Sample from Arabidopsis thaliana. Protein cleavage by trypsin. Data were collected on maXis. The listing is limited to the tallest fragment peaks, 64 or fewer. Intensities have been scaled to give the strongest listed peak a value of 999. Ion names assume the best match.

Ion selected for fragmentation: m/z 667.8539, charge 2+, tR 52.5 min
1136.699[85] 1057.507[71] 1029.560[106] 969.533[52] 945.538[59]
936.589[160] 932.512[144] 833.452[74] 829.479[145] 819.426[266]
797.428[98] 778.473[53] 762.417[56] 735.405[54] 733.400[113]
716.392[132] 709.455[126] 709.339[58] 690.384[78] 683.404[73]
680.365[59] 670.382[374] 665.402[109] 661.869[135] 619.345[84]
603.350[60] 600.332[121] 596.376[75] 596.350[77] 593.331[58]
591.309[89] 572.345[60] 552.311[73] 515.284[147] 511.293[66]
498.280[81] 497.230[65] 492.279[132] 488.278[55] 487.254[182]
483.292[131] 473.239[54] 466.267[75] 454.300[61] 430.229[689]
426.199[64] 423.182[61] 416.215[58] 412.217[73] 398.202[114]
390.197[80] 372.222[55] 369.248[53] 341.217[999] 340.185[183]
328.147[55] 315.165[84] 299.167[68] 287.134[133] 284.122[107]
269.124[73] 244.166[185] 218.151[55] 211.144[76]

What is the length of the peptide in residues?
Residue count: 12.

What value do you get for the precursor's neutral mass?
(m/z − 1.00728) × 2 = 1333.693 Da.

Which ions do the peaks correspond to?
218.151 -> y2, 284.122 -> PN[+0.9840]A internal, 315.165 -> y3-18, 340.185 -> PIE internal, 412.217 -> y4-18, 430.229 -> y4, 473.239 -> FIPN[+0.9840] internal, 487.254 -> PIEF internal, 515.284 -> y9^2+, 690.384 -> y6, 819.426 -> y7, 932.512 -> y8, 1029.560 -> y9

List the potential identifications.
{"AAYPIEFIPN[+0.9840]AK": 0.95}

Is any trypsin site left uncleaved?
None present.